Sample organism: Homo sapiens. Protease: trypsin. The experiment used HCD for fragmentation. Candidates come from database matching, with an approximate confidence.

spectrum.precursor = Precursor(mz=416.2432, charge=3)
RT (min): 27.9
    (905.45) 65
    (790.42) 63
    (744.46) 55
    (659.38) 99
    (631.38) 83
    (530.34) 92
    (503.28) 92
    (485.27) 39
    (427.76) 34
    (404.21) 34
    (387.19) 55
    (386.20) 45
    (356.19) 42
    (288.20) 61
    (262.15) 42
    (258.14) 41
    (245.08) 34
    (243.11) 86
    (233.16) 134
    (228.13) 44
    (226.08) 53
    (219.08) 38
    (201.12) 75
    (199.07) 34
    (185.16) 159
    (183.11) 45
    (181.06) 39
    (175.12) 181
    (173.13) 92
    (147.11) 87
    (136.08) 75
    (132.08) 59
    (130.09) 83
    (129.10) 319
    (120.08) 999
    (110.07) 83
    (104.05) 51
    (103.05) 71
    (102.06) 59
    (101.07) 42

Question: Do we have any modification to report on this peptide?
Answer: No, none to report.

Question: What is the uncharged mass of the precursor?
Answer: Take the m/z, subtract 1.00728, multiply what remains by 3, and you get 1245.708 Da.

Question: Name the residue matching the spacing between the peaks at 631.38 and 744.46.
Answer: That is a gap of 113.08, so it matches leucine or isoleucine (L/I) (residue mass 113.08).

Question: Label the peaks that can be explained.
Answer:
- 147.11: y_1+ +K
- 404.21: y_3+ +QE
- 503.28: y_4+ +V
- 631.38: y_5+ +K
- 744.46: y_6+ +I
- 129.10: y_1-H2O+
- 130.09: y_1-NH3+
- 258.14: y_2-H2O+
- 386.20: y_3-H2O+
- 387.19: y_3-NH3+
- 485.27: y_4-H2O+
- 427.76: y_7-H2O++
- 233.16: a_2+
- 228.13: internal LN
- 243.11: internal NQ
- 356.19: internal LNQ
- 101.07: Q immonium
- 102.06: E immonium
- 120.08: F immonium

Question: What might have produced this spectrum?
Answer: FLNQIKVQEK (0.99)